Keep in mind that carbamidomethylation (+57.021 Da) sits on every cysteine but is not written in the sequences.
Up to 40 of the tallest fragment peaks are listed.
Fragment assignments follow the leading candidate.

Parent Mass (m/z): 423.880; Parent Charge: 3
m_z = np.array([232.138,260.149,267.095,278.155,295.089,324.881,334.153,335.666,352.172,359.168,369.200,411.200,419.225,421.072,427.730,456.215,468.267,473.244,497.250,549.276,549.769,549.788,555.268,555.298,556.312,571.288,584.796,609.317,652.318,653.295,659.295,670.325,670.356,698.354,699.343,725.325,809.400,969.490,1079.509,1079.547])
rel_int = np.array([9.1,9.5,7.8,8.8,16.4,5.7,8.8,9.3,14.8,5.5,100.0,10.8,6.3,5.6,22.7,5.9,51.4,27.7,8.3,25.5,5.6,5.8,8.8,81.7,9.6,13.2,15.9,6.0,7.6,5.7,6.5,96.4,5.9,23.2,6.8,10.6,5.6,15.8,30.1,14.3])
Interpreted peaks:
mz,ion
473.244,y4
698.354,y6
427.730,y7²⁺
969.490,y8
549.276,y9²⁺
584.796,y10²⁺
359.168,y3-NH3
456.215,y4-NH3
419.225,y7-NH3²⁺
1079.547,y9-H2O
652.318,b6-NH3
Peptide: TAQDRPQPSNR (confidence 99%)
Modified residues: none
Intensity explained: 23%
Bonds covered: 6 of 10
Measured neutral mass: 1268.618 Da
Order not shown by the fragments: P6-Q7, P8-R11

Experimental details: The sample material stems from Caulobacter vibrioides NA1000. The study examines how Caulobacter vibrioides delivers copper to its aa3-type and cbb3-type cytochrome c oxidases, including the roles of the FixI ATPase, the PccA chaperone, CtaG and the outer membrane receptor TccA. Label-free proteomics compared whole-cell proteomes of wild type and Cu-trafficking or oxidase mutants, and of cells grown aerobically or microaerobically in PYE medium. The sample: strain: NA1000; material: whole cells. The peptides come from proteins digested with trypsin. The instrument was timsTOF Pro.